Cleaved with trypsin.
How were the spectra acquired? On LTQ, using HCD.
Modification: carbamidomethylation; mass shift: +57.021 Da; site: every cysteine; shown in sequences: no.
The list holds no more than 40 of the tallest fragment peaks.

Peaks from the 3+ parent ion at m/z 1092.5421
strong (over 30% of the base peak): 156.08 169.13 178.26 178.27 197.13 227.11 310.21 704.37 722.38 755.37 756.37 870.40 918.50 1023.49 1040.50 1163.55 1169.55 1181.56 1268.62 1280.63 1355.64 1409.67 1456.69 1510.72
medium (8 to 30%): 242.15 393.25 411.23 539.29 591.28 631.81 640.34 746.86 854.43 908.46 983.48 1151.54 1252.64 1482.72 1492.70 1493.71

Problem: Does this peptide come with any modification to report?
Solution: None.

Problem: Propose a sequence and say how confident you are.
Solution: RPEPIEWDGTVETPVITSVEGLDDTGAAIAH 0.99

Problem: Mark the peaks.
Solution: 1040.50 y11; 1510.72 b13; 1169.55 y12; 1409.67 b12; 197.13 int PV; 1280.63 b11; 1181.56 b10; 227.11 y2; 1023.49 b8; 156.08 y1; 870.40 y9; 169.13 int PV-CO; 1456.69 y15; 1163.55 b10-H2O; 704.37 b6-H2O; 310.21 int PVI; 755.37 y8; 1355.64 y14; 722.38 b6; 1268.62 y13; 640.34 y7; 983.48 y10; 539.29 y6; 1493.71 b13-H2O 13C; 1151.54 y12-H2O; 1492.70 b13-H2O; 411.23 y4; 1482.72 a13; 591.28 b10 2+; 746.86 b13-H2O 2+; 908.46 b7; 631.81 b11-H2O 2+; 1252.64 a11

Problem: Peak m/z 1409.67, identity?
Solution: What appears at m/z 1409.67 is b12, namely the first 12 residues (RPEPIEWDGTVE), charge 1+.

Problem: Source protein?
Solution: Lon protease (lon, Q2K9U5), residues 775 to 805.